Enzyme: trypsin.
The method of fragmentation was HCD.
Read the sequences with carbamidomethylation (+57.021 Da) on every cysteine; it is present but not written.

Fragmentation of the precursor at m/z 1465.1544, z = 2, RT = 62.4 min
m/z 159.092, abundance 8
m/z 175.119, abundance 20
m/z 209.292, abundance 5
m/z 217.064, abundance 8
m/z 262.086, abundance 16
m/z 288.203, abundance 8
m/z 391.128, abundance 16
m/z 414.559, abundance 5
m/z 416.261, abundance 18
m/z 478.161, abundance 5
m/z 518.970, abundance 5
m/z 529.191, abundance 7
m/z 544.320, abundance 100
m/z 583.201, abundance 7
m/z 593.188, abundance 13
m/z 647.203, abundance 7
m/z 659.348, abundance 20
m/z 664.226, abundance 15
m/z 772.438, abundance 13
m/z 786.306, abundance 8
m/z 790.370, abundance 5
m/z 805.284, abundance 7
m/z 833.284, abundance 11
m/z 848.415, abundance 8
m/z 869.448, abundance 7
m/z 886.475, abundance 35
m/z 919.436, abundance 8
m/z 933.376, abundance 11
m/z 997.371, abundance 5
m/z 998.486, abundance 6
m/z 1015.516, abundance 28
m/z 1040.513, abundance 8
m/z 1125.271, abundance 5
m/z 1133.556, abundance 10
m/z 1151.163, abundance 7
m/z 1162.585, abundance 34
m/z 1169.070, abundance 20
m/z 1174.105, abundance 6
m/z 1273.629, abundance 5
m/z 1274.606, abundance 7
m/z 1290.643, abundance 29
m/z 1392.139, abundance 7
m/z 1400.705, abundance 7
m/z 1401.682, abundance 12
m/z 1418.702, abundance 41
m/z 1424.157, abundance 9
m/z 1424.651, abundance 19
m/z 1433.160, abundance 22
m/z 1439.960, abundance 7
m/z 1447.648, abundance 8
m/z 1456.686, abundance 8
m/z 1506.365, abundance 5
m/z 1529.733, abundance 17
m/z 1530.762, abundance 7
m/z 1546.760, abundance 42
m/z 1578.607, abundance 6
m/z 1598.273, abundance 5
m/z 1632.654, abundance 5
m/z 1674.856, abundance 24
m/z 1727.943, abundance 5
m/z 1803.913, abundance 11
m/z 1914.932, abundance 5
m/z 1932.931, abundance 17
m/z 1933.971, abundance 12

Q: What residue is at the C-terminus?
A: Arginine, R.

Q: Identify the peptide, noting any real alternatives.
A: M[Oxidation]NESDAWFEEKQQQFENLDQQLR
Assignment confidence: confident

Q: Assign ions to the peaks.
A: 544.320 y4, 1546.760 y12, 1418.702 y11, 886.475 y7, 1162.585 y9, 1290.643 y10, 1015.516 y8, 1674.856 y13, 1433.160 precursor-CH4SO^2, 175.119 y1, 659.348 y5, 1169.070 y18^2, 416.261 y3, 1529.733 y12-NH3, 1932.931 y15, 391.128 b3, 262.086 b2, 664.226 b6, 772.438 y6, 593.188 b5, 1401.682 y11-NH3, 1803.913 y14, 933.376 b8-CH4SO, 833.284 b7-NH3, 1133.556 y17^2, 159.092 imm. W, 786.306 b7-CH4SO, 1040.513 y16^2, 288.203 y2, 869.448 y7-NH3, 529.191 b5-CH4SO, 647.203 b6-NH3, 998.486 y8-NH3, 1914.932 y15-H2O, 997.371 b8, 478.161 b4